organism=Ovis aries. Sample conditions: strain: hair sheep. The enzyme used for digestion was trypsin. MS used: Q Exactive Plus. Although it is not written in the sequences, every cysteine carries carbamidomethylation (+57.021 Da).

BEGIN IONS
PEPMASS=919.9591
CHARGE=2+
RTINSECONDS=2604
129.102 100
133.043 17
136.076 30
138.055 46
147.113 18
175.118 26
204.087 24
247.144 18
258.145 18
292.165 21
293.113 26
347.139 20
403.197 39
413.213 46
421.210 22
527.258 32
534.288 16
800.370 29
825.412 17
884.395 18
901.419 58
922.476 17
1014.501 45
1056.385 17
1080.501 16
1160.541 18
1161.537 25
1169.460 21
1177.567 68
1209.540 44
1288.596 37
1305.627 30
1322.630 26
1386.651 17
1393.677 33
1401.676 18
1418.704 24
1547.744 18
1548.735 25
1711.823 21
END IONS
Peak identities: 147.113 [y1 +K], 413.213 [y3 +HE], 527.258 [y4 +N], 800.370 [y6 +CL], 901.419 [y7 +T], 1014.501 [y8 +L], 1177.567 [y9 +Y], 1305.627 [y10 +Q], 1418.704 [y11 +L], 1547.744 [y12 +E], 292.165 [b2 +KY], 421.210 [b3 +E], 534.288 [b4 +L], 825.412 [b6 +QY], 129.102 [y1-H2O], 258.145 [y2-H2O], 884.395 [y7-NH3], 1160.541 [y9-NH3], 1288.596 [y10-NH3], 1401.676 [y11-NH3], 403.197 [b3-H2O], 293.113 [int YE], 133.043 [imm(C(cam))], 136.076 [imm(Y)], 1161.537 [y9-NH3 iso1], 1548.735 [y12 iso1]
ID: KYELQYLTCLNHEK
Estimated probability: 0.99
Other contenders: n/a
Molecular formula: C82H127N21O25S | Calculated mass: 1837.9033 Da | Share of listed intensity explained: 70% | Bond coverage: 10 of 13 | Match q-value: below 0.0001